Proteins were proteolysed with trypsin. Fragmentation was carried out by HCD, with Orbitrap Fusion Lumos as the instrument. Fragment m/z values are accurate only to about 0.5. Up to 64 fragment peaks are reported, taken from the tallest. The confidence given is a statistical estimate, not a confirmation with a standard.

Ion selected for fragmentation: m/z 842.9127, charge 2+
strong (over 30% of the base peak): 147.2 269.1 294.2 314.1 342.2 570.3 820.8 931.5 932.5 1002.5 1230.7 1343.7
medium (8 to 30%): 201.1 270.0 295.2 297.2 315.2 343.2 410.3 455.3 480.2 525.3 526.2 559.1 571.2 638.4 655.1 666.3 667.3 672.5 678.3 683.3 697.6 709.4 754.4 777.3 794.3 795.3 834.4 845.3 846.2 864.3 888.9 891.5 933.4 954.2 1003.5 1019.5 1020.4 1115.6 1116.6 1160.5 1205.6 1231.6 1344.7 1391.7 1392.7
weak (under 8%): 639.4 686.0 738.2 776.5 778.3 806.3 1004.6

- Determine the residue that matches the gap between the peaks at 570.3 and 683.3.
  Measured gap 113.0 versus residue mass 113.1: a match to leucine or isoleucine (L/I).

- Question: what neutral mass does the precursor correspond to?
  First m/z − 1.00728, then × 2: 1683.811 Da.

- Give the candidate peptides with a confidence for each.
  1. C(nem)ILDLAHQWGEFK	99%

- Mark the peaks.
  a2 (314.1), b2 (342.2), y7 (931.5), b4 (570.3), y11 (1343.7), y10 (1230.7), y1 (147.2), y8 (1002.5), y7 13C (932.5), y2 (294.2), y6 (794.3), y5 (666.3), y10 13C (1231.6), y9 (1115.6), y8 13C (1003.5), y11 13C (1344.7), b7 (891.5), b11 (1391.7), b8 (1019.5), b11 13C (1392.7), a1 (201.1), y4 (480.2), y9 13C (1116.6), y6-NH3 (777.3), b8 13C (1020.4), y11^2 (672.5), b3 (455.3), y6 13C (795.3), b5 (683.3), b6 (754.4), b9 (1205.6), y6-NH3 13C (778.3), y6-H2O (776.5)

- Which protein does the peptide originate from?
  Branched-chain-amino-acid aminotransferase, cytosolic (BCAT1, P54687, Homo sapiens), residues 293 to 305.

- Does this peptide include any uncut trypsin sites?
  None present.

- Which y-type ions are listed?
  y1, y2, y4, y5, y6, y7, y8, y9, y10 and y11.

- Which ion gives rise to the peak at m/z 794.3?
  Assignment for m/z 794.3: y6, i.e. the last 6 residues (QWGEFK), charge 1+.